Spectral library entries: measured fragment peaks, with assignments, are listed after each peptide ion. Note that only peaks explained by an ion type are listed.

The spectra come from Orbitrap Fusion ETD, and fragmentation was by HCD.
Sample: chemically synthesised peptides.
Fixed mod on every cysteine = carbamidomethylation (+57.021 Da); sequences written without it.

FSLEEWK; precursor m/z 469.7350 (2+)
- m/z 120.08; i 100; annotation F immonium
- m/z 129.10; i 6; annotation y1-H2O
- m/z 130.09; i 4; annotation y1-NH3
- m/z 147.11; i 8; annotation y1
- m/z 159.09; i 6; annotation W immonium
- m/z 173.13; i 4; annotation int SL-CO
- m/z 201.12; i 4; annotation int SL
- m/z 207.11; i 33; annotation a2
- m/z 217.10; i 3; annotation b2-H2O
- m/z 235.11; i 17; annotation b2
- m/z 243.13; i 4; annotation int LE
- m/z 259.09; i 2; annotation int EE
- m/z 330.18; i 4; annotation b3-H2O
- m/z 333.19; i 25; annotation y2
- m/z 352.68; i 1; annotation y5++
- m/z 372.18; i 6; annotation int LEE
- m/z 444.22; i 8; annotation y3-H2O
- m/z 445.17; i 1; annotation int EEW
- m/z 459.21; i 5; annotation int SLEE
- m/z 460.73; i 1; annotation p-H2O++
- m/z 462.23; i 8; annotation y3
- m/z 573.27; i 6; annotation y4-H2O
- m/z 591.28; i 18; annotation y4
- m/z 704.36; i 43; annotation y5
- m/z 773.38; i 4; annotation y6-H2O
- m/z 791.39; i 57; annotation y6
Estimated probability: 99%

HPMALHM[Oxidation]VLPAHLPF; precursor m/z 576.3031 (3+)
- m/z 110.07; i 74; annotation H immonium
- m/z 120.08; i 42; annotation F immonium
- m/z 157.13; i 11; annotation int AL-CO
- m/z 183.15; i 14; annotation int LP-CO
- m/z 185.13; i 6; annotation int AL
- m/z 211.14; i 5; annotation int LP
- m/z 213.16; i 5; annotation int VL
- m/z 235.12; i 11; annotation b2
- m/z 263.14; i 100; annotation y2
- m/z 306.16; i 6; annotation int PAH
- m/z 344.18; i 5; annotation b6++
- m/z 417.69; i 21; annotation b7++
- m/z 419.24; i 10; annotation int LPAH
- m/z 467.23; i 15; annotation b8++
- m/z 523.77; i 19; annotation b9++
- m/z 607.81; i 20; annotation b11++
- m/z 676.34; i 20; annotation b12++
- m/z 1046.52; i 14; annotation b9
- m/z 1214.62; i 6; annotation b11
Estimated probability: 90%
Lower-ranked matches: HPM[Oxidation]ALHMVLPAHLPF (5%)